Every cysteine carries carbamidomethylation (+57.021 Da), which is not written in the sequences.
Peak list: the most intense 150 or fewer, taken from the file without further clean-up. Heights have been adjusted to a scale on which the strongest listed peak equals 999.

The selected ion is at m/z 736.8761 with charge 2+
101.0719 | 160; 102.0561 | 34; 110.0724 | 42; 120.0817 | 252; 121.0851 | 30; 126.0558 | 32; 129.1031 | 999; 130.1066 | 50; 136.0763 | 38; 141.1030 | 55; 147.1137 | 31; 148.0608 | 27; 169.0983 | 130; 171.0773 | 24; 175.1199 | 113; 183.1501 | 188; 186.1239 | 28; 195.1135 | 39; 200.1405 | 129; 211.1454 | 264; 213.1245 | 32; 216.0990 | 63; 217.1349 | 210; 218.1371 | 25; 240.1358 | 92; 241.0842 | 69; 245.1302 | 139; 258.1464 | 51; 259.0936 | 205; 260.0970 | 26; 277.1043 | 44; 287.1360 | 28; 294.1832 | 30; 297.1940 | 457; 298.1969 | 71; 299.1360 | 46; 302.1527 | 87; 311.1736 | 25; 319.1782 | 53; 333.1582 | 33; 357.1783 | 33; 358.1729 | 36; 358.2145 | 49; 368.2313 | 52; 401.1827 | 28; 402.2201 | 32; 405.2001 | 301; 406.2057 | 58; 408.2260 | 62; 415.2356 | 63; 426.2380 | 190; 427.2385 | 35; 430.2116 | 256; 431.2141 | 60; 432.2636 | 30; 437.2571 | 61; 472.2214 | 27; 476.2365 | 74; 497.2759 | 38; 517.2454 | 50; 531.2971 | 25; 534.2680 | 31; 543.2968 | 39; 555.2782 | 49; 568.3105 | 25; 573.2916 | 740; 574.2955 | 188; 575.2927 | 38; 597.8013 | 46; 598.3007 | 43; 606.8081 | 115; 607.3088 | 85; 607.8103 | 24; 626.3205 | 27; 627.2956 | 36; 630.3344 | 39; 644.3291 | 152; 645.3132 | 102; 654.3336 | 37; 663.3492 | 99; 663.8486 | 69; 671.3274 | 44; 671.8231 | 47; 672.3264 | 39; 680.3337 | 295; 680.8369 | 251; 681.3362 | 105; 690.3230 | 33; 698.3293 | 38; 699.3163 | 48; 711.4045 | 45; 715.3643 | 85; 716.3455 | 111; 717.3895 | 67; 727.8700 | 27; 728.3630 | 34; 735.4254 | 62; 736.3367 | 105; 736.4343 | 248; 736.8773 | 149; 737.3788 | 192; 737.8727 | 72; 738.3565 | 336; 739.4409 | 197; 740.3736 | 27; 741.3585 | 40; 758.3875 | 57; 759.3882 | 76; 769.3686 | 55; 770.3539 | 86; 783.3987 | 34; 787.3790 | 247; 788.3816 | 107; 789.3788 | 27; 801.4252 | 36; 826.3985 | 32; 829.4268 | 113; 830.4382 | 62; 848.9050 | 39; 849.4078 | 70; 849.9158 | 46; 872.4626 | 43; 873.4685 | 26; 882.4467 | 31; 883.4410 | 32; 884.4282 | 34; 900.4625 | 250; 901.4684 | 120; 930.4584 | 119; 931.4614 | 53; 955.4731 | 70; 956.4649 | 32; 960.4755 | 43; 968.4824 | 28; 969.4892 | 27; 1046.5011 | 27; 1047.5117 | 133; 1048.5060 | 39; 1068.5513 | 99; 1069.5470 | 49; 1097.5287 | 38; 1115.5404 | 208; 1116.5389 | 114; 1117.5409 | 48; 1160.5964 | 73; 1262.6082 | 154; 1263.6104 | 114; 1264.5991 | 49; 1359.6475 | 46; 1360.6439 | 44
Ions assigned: 148.06 y1, 277.10 y2, 405.20 y3, 476.24 y4, 573.29 y5, 644.33 y6, 715.36 y7, 930.46 y9, 1115.54 y11, 1262.61 y12, 680.33 y13 2+, 211.15 b2, 358.21 b3, 415.24 b4, 543.30 b5, 630.33 b6, 758.39 b7, 829.43 b8, 900.46 b9, 1068.55 b11, 663.35 b13 2+, 259.09 y2-H2O, 555.28 y5-H2O, 626.32 y6-H2O, 627.30 y6-NH3, 826.40 y8-NH3, 1097.53 y11-H2O, 671.33 y13-H2O 2+, 671.82 y13-NH3 2+, 740.37 b7-H2O, 741.36 b7-NH3, 882.45 b9-H2O, 883.44 b9-NH3, 183.15 a2, 801.43 a8, 872.46 a9, 727.87 parent-H2O 2+, 728.36 parent-NH3 2+, 736.88 parent 2+, 141.10 AP-CO internal, 169.10 AP internal, 200.14 AK internal, 216.10 QS internal, 217.13 PF-CO internal, 240.14 AAP internal, 245.13 PF internal, 258.15 KE internal, 287.14 SQA internal, 297.19 PAK internal, 302.15 PFG internal, 311.17 AAPA internal, 333.16 FGQ internal, 358.17 SQAA internal, 368.23 APAK internal, 401.18 GQSQ internal, 426.24 PAKE internal, 430.21 PFGQ internal, 517.25 PFGQS internal, 101.07 Imm-Q, 102.06 Imm-E, 120.08 Imm-F, 121.09 Imm-F isotope, 218.14 PF-CO internal isotope, 260.10 y2-H2O isotope, 298.20 PAK internal isotope, 406.21 y3 isotope, 427.24 PAKE internal isotope, 431.21 PFGQ internal isotope, 574.30 y5 isotope, 663.85 b13 2+ isotope, 672.33 y13-NH3 2+ isotope, 680.84 y13 2+ isotope, 681.34 y13 2+ 2nd isotope, 737.38 parent 2+ isotope, 873.47 a9 isotope, 901.47 b9 isotope, 931.46 y9 isotope, 1069.55 b11 isotope, 1116.54 y11 isotope, 1117.54 y11 2nd isotope, 1263.61 y12 isotope
Peptide candidates:
- IPFGQSQAAPAKEE (firm, 99%)
Intensity explained: 62%; Bonds covered: 13 of 13; From protein: Uncharacterized protein (CAALFM_C207540WA, A0A1D8PI37); Taxon: Candida albicans; Order taken from the database: none

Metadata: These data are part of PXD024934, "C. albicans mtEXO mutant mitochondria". Sample origin: Candida albicans. Recorded for this sample: material: isolated mitochondria; extract: FASP trypsin digest. Digested with trypsin. Instrument: LTQ Orbitrap Elite (fragmentation by HCD).